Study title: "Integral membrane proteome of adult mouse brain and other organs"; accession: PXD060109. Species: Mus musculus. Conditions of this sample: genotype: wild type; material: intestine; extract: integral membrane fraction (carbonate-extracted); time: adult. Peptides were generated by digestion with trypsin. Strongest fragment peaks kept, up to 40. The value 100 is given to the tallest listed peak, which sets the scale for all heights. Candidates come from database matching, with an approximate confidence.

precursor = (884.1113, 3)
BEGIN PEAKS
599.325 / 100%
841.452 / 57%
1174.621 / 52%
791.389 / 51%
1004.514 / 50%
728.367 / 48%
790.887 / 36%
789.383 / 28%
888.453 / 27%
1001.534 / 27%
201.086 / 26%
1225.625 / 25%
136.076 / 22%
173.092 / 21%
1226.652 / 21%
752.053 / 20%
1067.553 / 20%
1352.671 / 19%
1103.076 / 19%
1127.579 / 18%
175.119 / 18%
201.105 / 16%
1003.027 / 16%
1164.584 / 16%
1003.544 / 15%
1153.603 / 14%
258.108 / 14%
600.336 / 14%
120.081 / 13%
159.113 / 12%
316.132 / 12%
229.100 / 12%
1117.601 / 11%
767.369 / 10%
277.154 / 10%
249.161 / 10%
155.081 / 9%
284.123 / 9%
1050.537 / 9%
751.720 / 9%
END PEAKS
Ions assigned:
175.119,y1
599.325,y5
728.367,y6
841.452,y7
1004.514,y8
1117.601,y9
1174.621,y10
1003.027,y17^2
1067.553,y18^2
1103.076,y19^2
1153.603,y20^2
1225.625,y22^2
201.086,b2
258.108,b3
767.369,b15^2
173.092,a2
249.161,internal LY-CO
277.154,internal LY
120.081,F immonium
136.076,Y immonium
Suggested sequence: AEGSTAESNRVNFLGLYLEPQQAR
Confidence: almost certain, 99%
Modified residues: none
Theoretical neutral mass: 2649.3147 Da
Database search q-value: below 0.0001
Protein: Angiotensin-converting enzyme (Ace, P09470)
Position in protein: 1238-1261